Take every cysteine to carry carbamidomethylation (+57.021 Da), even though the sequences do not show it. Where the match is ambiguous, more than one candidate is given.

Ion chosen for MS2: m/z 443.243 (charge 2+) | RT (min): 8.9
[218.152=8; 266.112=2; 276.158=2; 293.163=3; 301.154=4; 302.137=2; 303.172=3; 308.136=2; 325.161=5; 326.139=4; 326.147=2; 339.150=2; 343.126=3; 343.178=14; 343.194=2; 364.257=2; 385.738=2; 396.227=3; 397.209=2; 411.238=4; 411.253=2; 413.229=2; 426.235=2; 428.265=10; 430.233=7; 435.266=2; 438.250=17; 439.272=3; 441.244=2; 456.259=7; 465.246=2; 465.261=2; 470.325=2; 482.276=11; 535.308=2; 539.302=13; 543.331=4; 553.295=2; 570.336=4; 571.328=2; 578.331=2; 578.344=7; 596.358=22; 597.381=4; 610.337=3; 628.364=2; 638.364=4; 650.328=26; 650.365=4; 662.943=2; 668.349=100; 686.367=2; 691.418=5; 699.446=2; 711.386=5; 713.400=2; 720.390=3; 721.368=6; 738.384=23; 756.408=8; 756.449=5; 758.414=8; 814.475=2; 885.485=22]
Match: EGRLPDAK, 0.80 or anything else, 0.20
Fragment assignments:
[218.152=8 y2; 266.112=2 ?; 276.158=2 ?; 293.163=3 ?; 301.154=4 ?; 302.137=2 ?; 303.172=3 ?; 308.136=2 ?; 325.161=5 b3-H2O; 326.139=4 ?; 326.147=2 b3-NH3; 339.150=2 ?; 343.126=3 ?; 343.178=14 b3; 343.194=2 ?; 364.257=2 ?; 385.738=2 ?; 396.227=3 ?; 397.209=2 ?; 411.238=4 ?; 411.253=2 ?; 413.229=2 ?; 426.235=2 ?; 428.265=10 a4; 430.233=7 y4; 435.266=2 ?; 438.250=17 b4-H2O; 439.272=3 ?; 441.244=2 ?; 456.259=7 b4; 465.246=2 ?; 465.261=2 ?; 470.325=2 ?; 482.276=11 internal RLPD; 535.308=2 b5-H2O; 539.302=13 ?; 543.331=4 y5; 553.295=2 ?; 570.336=4 ?; 571.328=2 ?; 578.331=2 ?; 578.344=7 ?; 596.358=22 ?; 597.381=4 ?; 610.337=3 ?; 628.364=2 ?; 638.364=4 ?; 650.328=26 b6-H2O; 650.365=4 ?; 662.943=2 ?; 668.349=100 b6; 686.367=2 ?; 691.418=5 ?; 699.446=2 ?; 711.386=5 ?; 713.400=2 ?; 720.390=3 ?; 721.368=6 b7-H2O; 738.384=23 ?; 756.408=8 ?; 756.449=5 y7; 758.414=8 ?; 814.475=2 ?; 885.485=22 parent]

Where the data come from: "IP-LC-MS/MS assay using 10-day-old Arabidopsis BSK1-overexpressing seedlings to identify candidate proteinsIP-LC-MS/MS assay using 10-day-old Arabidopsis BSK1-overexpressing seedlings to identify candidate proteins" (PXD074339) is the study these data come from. The sample material stems from Arabidopsis thaliana. Digestion was done with trypsin. MS instrument: timsTOF Pro | fragmentation: CID.